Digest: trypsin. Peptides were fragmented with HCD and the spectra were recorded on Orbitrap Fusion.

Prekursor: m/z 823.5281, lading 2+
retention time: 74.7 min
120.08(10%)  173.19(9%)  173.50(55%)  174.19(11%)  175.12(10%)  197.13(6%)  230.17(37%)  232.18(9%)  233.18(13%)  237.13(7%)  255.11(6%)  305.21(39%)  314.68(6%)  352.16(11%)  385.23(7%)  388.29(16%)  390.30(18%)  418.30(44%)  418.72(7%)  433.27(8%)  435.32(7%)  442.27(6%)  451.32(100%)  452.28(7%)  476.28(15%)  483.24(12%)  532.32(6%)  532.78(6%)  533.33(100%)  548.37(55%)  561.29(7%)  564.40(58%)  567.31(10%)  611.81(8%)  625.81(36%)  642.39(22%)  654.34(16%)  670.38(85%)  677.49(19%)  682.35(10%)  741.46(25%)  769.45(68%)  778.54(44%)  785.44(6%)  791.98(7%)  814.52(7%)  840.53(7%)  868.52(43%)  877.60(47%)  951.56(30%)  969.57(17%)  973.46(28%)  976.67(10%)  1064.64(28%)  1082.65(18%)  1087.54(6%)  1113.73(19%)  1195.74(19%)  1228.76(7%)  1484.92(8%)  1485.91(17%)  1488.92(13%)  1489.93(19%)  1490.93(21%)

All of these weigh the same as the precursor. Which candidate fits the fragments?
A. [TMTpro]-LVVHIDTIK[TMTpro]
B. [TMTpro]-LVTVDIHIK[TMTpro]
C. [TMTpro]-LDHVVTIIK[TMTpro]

C, peptide [TMTpro]-LDHVVTIIK[TMTpro].

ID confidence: very strong
Peaks accounted for: 237.13 = internal HV, 305.21 = cleaved tag, 352.16 = internal DHV, 385.23 = b4^2, 390.30 = a1, 418.30 = b1, 451.32 = y1, 476.28 = b6-18^2, 533.33 = b2, 564.40 = y2, 642.39 = a3, 670.38 = b3, 677.49 = y3, 741.46 = a4, 769.45 = b4, 778.54 = y4, 814.52 = precursor-18^2, 840.53 = a5, 868.52 = b5, 877.60 = y5, 951.56 = b6-18, 969.57 = b6, 976.67 = y6, 1064.64 = b7-18, 1082.65 = b7, 1113.73 = y7, 1195.74 = b8, 1228.76 = y8